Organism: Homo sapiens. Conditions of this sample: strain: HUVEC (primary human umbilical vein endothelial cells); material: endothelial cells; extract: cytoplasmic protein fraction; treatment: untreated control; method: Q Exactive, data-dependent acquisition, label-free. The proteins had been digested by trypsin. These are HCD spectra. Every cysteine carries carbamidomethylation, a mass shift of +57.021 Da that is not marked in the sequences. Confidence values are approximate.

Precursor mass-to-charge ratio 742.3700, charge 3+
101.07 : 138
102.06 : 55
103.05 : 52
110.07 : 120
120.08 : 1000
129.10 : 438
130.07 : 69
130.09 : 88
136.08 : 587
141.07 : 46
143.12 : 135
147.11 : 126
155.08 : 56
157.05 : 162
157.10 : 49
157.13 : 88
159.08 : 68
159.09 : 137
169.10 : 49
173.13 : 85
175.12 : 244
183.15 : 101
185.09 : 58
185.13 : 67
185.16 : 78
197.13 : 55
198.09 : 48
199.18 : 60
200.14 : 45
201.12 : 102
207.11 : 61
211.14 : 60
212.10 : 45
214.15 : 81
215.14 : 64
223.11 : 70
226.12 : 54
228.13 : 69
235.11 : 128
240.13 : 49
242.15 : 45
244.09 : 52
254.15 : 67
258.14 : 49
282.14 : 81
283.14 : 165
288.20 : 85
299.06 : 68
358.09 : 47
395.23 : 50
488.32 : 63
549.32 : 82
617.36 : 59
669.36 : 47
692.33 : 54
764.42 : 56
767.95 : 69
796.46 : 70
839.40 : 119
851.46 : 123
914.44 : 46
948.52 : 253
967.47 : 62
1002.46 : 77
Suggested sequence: FYGSRLDYFQPSFESLIR, confident, 99%
PTMs: none
Molecular formula: C105H149N25O29
Monoisotopic mass: 2224.0953 Da
Mass error: -3.2 ppm
Explained intensity: 51%
Bond coverage: 9 of 17
Identified fragments:
120.08	immonium F
136.08	immonium Y
948.52	y8+
175.12	y1+
283.14	a2+
101.07	immonium Q
235.11	int(SF)
851.46	y7+
839.40	b7+
201.12	int(SL)
173.13	int(SL-CO)
288.20	y2+
1002.46	b8+
488.32	y4+
207.11	int(SF-CO)
617.36	y5+
185.09	int(PS)
764.42	y6+
102.06	immonium E
226.12	int(QP)
157.10	int(PS-CO)